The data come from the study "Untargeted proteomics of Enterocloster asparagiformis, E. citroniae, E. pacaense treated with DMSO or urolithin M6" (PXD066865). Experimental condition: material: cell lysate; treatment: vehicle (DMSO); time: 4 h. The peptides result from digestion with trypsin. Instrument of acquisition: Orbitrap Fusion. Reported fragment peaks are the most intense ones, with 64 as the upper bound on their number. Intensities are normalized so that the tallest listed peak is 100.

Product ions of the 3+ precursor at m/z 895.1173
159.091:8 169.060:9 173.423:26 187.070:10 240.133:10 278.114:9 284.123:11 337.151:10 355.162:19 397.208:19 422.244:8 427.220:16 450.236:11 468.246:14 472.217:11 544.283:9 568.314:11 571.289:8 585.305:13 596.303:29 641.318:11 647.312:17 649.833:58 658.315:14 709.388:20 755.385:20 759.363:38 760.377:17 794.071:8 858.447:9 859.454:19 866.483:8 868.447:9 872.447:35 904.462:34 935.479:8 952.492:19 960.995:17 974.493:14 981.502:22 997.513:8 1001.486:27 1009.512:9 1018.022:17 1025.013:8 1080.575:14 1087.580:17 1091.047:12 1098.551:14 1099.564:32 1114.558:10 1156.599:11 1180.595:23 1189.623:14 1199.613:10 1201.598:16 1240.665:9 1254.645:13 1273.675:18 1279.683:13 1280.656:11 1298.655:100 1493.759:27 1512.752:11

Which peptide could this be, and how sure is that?
1. EGVSIYNLGTGVGYSVLDVLHAYEK (90%)

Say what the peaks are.
| m/z | ion |
|---|---|
| 169.060 | b(2)-18 |
| 187.070 | b(2) |
| 355.162 | b(4)-18 |
| 468.246 | b(5)-18 |
| 544.283 | y(9)(2+) |
| 585.305 | y(10)-17(2+) |
| 647.312 | y(5) |
| 859.454 | y(7) |
| 904.462 | y(17)(2+) |
| 952.492 | y(18)-17(2+) |
| 960.995 | y(18)(2+) |
| 974.493 | y(8) |
| 1009.512 | y(19)-17(2+) |
| 1018.022 | y(19)(2+) |
| 1087.580 | y(9) |
| 1091.047 | y(20)-17(2+) |
| 1099.564 | y(20)(2+) |
| 1114.558 | b(22)-17(2+) |
| 1199.613 | y(22)(2+) |
| 1273.675 | y(11) |
| 1493.759 | y(13) |

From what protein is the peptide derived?
UDP-glucose 4-epimerase (galE, A0A3E2VGP0, Enterocloster citroniae), residues 254 to 278; number of other genes with the same peptide: 1.

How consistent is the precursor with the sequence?
Compared with the calculated m/z (895.1253), the error amounts to -8.9 ppm.

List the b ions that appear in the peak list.
b2.

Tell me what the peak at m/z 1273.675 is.
Peak at m/z 1273.675, assigned y(11): the last 11 residues (SVLDVLHAYEK), charge 1+.